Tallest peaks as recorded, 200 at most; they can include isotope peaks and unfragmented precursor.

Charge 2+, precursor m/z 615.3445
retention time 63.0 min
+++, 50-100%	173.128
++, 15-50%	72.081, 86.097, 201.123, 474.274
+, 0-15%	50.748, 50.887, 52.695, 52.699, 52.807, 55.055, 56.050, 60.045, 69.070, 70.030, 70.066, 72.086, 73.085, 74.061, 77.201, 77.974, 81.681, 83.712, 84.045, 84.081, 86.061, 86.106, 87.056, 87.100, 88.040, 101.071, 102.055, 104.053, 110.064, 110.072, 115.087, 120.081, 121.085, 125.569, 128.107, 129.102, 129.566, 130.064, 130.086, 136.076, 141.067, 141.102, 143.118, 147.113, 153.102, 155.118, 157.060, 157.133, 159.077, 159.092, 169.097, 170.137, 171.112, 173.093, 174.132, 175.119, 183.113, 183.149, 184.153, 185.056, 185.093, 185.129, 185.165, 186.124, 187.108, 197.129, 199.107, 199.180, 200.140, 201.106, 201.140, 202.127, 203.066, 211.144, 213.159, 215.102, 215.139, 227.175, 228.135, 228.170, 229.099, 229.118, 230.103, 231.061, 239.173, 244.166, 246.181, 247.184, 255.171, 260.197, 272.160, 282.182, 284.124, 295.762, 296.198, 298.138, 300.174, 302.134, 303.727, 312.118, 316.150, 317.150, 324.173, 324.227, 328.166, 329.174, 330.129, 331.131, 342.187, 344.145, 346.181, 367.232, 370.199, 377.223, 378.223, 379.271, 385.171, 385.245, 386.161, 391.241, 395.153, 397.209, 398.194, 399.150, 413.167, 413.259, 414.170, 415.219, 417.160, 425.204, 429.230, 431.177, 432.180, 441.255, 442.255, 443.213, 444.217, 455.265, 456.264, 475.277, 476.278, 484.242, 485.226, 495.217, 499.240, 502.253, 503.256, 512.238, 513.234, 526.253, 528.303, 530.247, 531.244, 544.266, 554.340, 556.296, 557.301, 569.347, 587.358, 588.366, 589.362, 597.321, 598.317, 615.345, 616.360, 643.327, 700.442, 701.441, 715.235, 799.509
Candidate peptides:
1) SLDDVLLPMVK	confident, 99%
Theoretical neutral mass: 1228.6737 Da; Precursor error: +0.6 ppm; From protein: Protein translocase subunit SecA (secA, A0ABM9MYS3); Residues: 654-664; Order taken from the database: S1-L2
Peak identities: 147.113 [y(1)], 246.181 [y(2)], 377.223 [y(3)], 474.274 [y(4)], 587.358 [y(5)], 700.442 [y(6)], 799.509 [y(7)], 201.123 [b(2)], 316.150 [b(3)], 431.177 [b(4)], 530.247 [b(5)], 643.327 [b(6)], 129.102 [y(1)-H2O], 130.086 [y(1)-NH3], 228.170 [y(2)-H2O], 456.264 [y(4)-H2O], 183.113 [b(2)-H2O], 298.138 [b(3)-H2O], 413.167 [b(4)-H2O], 512.238 [b(5)-H2O], 60.045 [a(1)], 173.128 [a(2)], 502.253 [a(5)], 615.345 [precursor++], 183.149 [internal LP-CO], 185.165 [internal VL-CO], 187.108 [internal DV-CO], 199.180 [internal LL-CO], 201.106 [internal PM-CO], 203.066 [internal DD-CO], 211.144 [internal LP], 213.159 [internal VL], 215.102 [internal DV], 227.175 [internal LL], 229.099 [internal PM], 229.118 [internal LD], 231.061 [internal DD], 324.227 [internal LLP], 328.166 [internal PMV], 330.129 [internal DDV], 342.187 [internal LPM], 344.145 [internal LDD], 441.255 [internal LPMV], 443.213 [internal LDDV], 455.265 [internal LLPM], 70.066 [immonium P], 72.081 [immonium V], 84.081 [immonium K-NH3], 86.097 [immonium L/I], 88.040 [immonium D], 104.053 [immonium M], 73.085 [immonium V isotope], 87.100 [immonium L/I isotope], 174.132 [a(2) isotope], 184.153 [internal LP-CO isotope], 202.127 [b(2) isotope], 230.103 [internal PM isotope], 247.184 [y(2) isotope], 317.150 [b(3) isotope], 331.131 [internal DDV isotope], 378.223 [y(3) isotope], 414.170 [b(4)-H2O isotope], 432.180 [b(4) isotope], 442.255 [internal LPMV isotope], 444.217 [internal LDDV isotope], 475.277 [y(4) isotope], 476.278 [y(4) 2nd isotope], 503.256 [a(5) isotope], 588.366 [y(5) isotope], 701.441 [y(6) isotope]

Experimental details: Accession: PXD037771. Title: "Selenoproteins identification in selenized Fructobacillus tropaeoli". The biological material was derived from Fructobacillus tropaeoli. Conditions of this sample: strain: CRL 2034; material: cell-free extract; medium: MRSf; time: 24 h growth; extract: size-exclusion chromatography selenium peak fraction, trypsin digest. The proteins were cleaved with trypsin. The peptide ions were fragmented by HCD; the mass spectrometer was Q Exactive HF.